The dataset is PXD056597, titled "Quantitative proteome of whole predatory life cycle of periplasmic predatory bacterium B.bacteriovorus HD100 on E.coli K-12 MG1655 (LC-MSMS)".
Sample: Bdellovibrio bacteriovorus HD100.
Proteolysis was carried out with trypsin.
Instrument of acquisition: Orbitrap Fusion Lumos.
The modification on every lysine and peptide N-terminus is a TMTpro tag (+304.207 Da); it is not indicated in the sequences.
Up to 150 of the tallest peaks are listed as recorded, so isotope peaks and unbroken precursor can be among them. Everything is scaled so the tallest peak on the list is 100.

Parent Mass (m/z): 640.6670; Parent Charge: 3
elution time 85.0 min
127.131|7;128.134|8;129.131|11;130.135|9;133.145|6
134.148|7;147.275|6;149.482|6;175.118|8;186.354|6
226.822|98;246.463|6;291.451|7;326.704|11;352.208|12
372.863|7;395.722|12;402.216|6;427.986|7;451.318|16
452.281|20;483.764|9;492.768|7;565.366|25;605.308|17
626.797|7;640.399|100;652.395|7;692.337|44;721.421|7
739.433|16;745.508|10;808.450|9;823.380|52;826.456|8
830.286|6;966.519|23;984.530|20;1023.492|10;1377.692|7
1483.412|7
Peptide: FLSSSASIMSGEMLR (very strong)
Modifications: only the fixed ones | Elemental formula: C76[13C]7H139N19[15N]2O26S2 | Theoretical neutral mass: 1918.9817 Da | Mass error: -1.3 ppm | Bonds covered: 11 of 14 | Protein match: Uncharacterized protein (Bd1687, Q6MME7) | Residues: 66-80 | Precursor neutral mass: 1918.979 Da | Order taken from the database: G11-L14
What each peak is: 127.131 [tag reporter], 128.134 [tag reporter], 129.131 [tag reporter], 130.135 [tag reporter], 133.145 [tag reporter], 134.148 [tag reporter], 175.118 [y1], 402.216 [y3-NH3], 452.281 [b1], 565.366 [b2], 605.308 [y5], 652.395 [b3], 692.337 [y6], 721.421 [b4-H2O], 739.433 [b4], 808.450 [b5-H2O], 823.380 [y7], 826.456 [b5], 966.519 [b7-H2O], 984.530 [b7], 1023.492 [y9]